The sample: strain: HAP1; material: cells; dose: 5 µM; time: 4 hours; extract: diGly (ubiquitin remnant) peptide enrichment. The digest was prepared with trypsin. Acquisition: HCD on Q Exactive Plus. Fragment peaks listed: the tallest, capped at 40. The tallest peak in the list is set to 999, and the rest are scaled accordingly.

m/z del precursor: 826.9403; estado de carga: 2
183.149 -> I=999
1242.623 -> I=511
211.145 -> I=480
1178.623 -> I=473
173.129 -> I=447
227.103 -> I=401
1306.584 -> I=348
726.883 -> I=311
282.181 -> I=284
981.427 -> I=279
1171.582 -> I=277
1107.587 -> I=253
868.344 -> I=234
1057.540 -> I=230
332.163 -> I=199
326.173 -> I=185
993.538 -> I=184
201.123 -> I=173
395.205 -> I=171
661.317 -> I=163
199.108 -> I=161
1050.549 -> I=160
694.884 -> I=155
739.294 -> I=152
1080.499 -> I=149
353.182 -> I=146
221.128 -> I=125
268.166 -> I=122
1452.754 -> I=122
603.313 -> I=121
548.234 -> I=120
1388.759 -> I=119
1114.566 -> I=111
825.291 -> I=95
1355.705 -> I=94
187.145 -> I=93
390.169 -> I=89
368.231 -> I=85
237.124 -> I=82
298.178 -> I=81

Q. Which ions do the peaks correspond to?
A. 332.16 = y2, 548.23 = y4, 661.32 = y5, 1057.54 = y8, 1114.57 = y9, 1171.58 = y10, 1242.62 = y11, 1355.71 = y12, 1452.75 = y13, 726.88 = y13^2+, 201.12 = b2, 298.18 = b3, 268.17 = y2-CH4SO, 993.54 = y8-CH4SO, 1107.59 = y10-CH4SO, 1178.62 = y11-CH4SO, 1388.76 = y13-CH4SO, 694.88 = y13-CH4SO^2+, 173.13 = a2, 282.18 = internal PIA

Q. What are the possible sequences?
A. TVPIAGGPWLITDM(ox)R(+10) (99%)

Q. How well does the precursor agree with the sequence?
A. Expected m/z 826.9388; deviation +1.8 ppm.